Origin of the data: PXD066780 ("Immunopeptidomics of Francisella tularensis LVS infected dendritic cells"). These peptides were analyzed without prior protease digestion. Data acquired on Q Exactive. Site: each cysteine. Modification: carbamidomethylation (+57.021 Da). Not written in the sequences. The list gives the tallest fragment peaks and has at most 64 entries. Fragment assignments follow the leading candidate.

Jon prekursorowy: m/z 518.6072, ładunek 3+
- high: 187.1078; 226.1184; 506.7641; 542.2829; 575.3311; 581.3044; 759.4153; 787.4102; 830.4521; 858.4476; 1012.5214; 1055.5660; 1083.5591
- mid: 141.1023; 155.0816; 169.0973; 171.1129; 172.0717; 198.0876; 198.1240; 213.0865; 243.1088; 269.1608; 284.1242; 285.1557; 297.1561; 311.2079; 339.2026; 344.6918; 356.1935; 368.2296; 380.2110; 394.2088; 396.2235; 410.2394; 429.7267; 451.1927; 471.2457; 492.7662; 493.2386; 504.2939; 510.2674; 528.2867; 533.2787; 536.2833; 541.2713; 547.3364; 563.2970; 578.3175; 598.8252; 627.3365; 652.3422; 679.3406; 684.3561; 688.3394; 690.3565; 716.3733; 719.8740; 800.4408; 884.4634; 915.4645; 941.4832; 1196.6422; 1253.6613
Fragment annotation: b8 (858.45), b7 (787.41), b11 (1083.56), internal-APG (226.12), b10 2+ (506.76), b10 (1012.52), a8 (830.45), a11 (1055.57), a7 (759.42), y2 (187.11), internal-PG (155.08), internal-PGALGN (510.27), internal-LGN (285.16), internal-GN (172.07), internal-PGAL (339.20), internal-GNA (243.11), internal-APGA (297.16), internal-PGALG (396.22), b13 (1253.66), internal-PDTRFV (716.37), internal-ALGN (356.19), b7 2+ (394.21), b5 (541.27), b13 2+ (627.34), internal-TRFV (504.29), b12 (1196.64), a2 (141.10), b6 (688.34), b14 2+ (684.36), b15 2+ (719.87), b8 2+ (429.73), b2 (169.10), y8-NH3 (679.34), internal-PD (213.09), b12 2+ (598.83), internal-VA (171.11), b11-H2O 2+ (533.28), b3 (284.12)
Ranking:
#1 APDTRFVAPGALGNAP [0.99]
Elemental formula: C69H108N20O21 | Calculated monoisotopic mass: 1552.7998 Da | Error: -0.0 ppm | Matched intensity: 70% | Bonds covered: 12 of 15 | From protein: E3 ubiquitin-protein ligase RNF149 (Rnf149, Q3U2C5) | Protein's organism: Mus musculus